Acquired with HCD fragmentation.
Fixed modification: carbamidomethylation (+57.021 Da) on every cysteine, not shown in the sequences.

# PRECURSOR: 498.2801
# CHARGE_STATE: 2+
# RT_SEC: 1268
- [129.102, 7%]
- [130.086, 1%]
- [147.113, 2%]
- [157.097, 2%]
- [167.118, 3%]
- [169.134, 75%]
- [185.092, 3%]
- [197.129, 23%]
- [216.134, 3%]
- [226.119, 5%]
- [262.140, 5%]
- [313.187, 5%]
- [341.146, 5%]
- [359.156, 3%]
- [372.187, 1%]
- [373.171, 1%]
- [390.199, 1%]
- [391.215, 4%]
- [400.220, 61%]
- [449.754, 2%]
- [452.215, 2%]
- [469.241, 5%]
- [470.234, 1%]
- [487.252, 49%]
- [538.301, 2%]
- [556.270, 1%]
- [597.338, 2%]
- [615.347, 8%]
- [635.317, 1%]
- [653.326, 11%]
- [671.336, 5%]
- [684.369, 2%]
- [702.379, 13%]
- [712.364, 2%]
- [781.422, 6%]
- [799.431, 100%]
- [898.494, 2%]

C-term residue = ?
Residue: lysine (K).

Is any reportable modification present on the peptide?
None to report.

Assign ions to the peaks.
799.431 (y7) | 169.134 (a2) | 400.220 (y7++) | 487.252 (y4) | 197.129 (b2) | 702.379 (y6) | 653.326 (internal PSKPQD) | 615.347 (y5) | 129.102 (y1-H2O) | 781.422 (y7-H2O) | 469.241 (y4-H2O) | 226.119 (internal PQ) | 313.187 (internal PSK) | 341.146 (internal PQD) | 262.140 (y2) | 391.215 (y7-H2O++) | 216.134 (internal SK) | 185.092 (internal PS) | 147.113 (y1) | 449.754 (y8++) | 538.301 (internal PSKPQ) | 157.097 (internal PS-CO) | 684.369 (y6-H2O) | 597.338 (y5-H2O) | 898.494 (y8) | 390.199 (y3) | 373.171 (y3-NH3) | 372.187 (y3-H2O) | 130.086 (y1-NH3)

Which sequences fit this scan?
PVPSKPQDK (secure)

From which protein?
Coiled-coil domain-containing protein 97 (CCDC97, Q96F63), residues 32 to 40.